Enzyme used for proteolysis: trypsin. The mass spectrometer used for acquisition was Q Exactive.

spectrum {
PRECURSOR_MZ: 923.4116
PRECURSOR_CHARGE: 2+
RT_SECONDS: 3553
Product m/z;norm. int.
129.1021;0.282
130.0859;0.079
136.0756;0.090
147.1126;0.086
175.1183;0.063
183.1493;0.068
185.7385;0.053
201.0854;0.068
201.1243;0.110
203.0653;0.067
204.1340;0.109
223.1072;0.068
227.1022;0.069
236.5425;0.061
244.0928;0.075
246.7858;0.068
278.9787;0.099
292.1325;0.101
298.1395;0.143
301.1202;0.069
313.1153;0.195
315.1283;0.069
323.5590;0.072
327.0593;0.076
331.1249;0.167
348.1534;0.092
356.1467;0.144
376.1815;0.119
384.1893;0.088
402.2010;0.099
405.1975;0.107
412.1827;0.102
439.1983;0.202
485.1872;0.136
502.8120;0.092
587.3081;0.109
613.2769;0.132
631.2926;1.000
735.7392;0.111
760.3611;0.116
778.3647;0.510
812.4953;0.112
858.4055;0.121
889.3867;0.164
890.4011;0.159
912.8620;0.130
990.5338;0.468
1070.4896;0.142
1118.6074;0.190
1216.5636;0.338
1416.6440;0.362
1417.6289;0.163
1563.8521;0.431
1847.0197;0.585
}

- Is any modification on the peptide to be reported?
  None to report.

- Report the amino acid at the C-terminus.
  Lysine, written K.

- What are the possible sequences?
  {"AGDSVAEFYQFPEEEK": "99%"}

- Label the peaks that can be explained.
  * 129.1021 = y1-H2O
* 130.0859 = y1-NH3
* 136.0756 = Imm-Y
* 147.1126 = y1
* 244.0928 = b3
* 313.1153 = b4-H2O
* 331.1249 = b4
* 348.1534 = internal AEF
* 356.1467 = internal PEE
* 405.1975 = y3
* 412.1827 = b5-H2O
* 439.1983 = internal FYQ
* 485.1872 = internal PEEE
* 613.2769 = y5-H2O
* 631.2926 = y5
* 778.3647 = y6
* 889.3867 = y7-NH3
* 1416.6440 = y11

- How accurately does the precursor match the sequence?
  Taking 923.4125 as the calculated m/z, the error equals -1.0 ppm.

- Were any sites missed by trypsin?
  None were missed.

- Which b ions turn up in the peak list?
  b3 and b4.